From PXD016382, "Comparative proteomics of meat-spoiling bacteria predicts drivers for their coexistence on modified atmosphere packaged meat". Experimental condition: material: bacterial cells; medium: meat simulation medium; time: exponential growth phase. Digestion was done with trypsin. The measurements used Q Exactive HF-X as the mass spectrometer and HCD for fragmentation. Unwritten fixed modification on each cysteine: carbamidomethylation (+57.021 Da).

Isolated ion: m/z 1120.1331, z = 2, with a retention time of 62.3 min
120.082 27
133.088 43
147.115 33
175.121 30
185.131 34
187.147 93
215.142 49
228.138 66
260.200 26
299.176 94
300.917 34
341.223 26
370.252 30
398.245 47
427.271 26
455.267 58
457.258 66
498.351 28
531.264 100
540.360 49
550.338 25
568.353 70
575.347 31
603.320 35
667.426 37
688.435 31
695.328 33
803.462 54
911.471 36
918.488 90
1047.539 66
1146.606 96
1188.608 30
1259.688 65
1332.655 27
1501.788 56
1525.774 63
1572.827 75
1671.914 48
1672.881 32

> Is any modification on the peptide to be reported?
Yes, it has deamidation on N15.

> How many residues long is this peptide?
22 residues.

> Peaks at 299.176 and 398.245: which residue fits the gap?
The distance between the peaks is 99.069, which fits the residue mass of valine (V), 99.068.

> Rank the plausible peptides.
1. GGLAVGIVANQIVEN(+0.98)DITDVLK: 0.99

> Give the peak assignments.
y1 147.115; y2 260.200; y5 575.347; y6 688.435; y7 803.462; y8 918.488; y9 1047.539; y10 1146.606; y11 1259.688; y13 1501.788; y14 1572.827; y15 1671.914; b3 228.138; b4 299.176; b5 398.245; b6 455.267; b7 568.353; b8 667.426; b7-H2O 550.338; a5 370.252; a6 427.271; a7 540.360; int. LA 185.131; int. IT-CO 187.147; int. IT 215.142; int. QIV 341.223

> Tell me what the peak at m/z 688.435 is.
Peak at m/z 688.435, assigned y6: the last 6 residues (ITDVLK), charge 1+.